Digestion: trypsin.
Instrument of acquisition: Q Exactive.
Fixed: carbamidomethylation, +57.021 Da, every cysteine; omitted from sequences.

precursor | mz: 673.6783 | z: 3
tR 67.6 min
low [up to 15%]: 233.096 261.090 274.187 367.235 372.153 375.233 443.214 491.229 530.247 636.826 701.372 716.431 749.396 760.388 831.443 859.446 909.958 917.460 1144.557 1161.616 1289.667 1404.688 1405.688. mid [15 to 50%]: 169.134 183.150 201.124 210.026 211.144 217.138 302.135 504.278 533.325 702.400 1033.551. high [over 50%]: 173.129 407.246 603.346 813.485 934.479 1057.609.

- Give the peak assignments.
  y2+ at 274.19; y4+ at 533.33; y6+ at 749.40; y8+ at 934.48; y9+ at 1033.55; y10+ at 1161.62; y11+ at 1289.67; y12+ at 1404.69; y16++ at 909.96; b2+ at 201.12; y7-H2O+ at 859.45; y8-NH3+ at 917.46; y11-NH3++ at 636.83; a2+ at 173.13; int. VSD at 302.14; int. DQQ at 372.15; int. DVLD at 443.21; y12+ M+1 at 1405.69

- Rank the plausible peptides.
  TVSDVLDQQVGQTDMKVR [confident]

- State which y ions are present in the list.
  y2, y4, y6, y8, y9, y10, y11, y12 and y16.